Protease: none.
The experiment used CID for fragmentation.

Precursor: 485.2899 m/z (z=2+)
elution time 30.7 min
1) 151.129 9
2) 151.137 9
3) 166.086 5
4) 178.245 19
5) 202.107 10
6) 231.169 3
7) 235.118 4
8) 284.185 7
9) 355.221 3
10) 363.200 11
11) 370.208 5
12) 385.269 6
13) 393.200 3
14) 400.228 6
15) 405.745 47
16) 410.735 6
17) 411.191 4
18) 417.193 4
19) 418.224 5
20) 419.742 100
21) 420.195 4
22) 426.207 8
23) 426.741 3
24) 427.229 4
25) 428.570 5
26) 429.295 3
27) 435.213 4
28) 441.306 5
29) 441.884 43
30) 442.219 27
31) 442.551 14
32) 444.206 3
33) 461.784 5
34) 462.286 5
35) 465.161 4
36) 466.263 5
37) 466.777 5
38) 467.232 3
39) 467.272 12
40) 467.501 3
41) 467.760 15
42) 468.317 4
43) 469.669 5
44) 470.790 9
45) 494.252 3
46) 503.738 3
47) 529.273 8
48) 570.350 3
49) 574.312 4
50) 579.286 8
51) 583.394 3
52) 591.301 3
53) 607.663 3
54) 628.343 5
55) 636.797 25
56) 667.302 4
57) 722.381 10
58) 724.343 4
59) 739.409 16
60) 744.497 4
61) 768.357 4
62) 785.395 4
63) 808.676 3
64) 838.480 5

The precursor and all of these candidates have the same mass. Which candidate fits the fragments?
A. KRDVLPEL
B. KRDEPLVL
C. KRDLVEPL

KRDEPLVL, choice B. Looking at matched b and y ions, we get 5 for A, 9 for B and 4 for C.

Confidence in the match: almost certain
Peak assignments:
231.169 y2
441.306 y4
570.350 y5
400.228 b3
529.273 b4
739.409 b6
370.208 b6 2+
838.480 b7
419.742 b7 2+
722.381 b6-NH3
410.735 b7-H2O 2+